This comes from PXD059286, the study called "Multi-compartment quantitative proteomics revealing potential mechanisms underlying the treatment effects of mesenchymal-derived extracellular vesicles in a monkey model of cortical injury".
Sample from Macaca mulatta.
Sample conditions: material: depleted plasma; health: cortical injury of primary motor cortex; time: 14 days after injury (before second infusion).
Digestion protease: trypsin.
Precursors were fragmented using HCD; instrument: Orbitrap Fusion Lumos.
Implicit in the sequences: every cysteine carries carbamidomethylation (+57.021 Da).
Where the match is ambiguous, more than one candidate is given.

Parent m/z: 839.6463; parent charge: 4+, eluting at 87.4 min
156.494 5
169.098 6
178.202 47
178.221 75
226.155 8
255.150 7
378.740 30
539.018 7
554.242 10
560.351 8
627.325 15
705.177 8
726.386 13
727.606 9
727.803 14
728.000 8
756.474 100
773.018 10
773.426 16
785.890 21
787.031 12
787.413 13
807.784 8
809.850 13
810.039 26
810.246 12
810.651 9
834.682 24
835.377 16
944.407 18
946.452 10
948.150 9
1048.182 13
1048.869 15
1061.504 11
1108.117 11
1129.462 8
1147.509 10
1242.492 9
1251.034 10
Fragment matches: [(378.74, "y7^2"), (554.24, "b5"), (560.35, "y5"), (726.39, "y14-NH3^2"), (756.47, "y7"), (835.38, "prec-NH3^4"), (944.41, "b16^2"), (1242.49, "b22-NH3^2"), (1251.03, "b22^2")]
Plausible peptides:
1. [-17.0265]-QALEEFQKEVSSCHCAPCQGNGVPVLKGSR 60%
Measured neutral mass: 3354.556 Da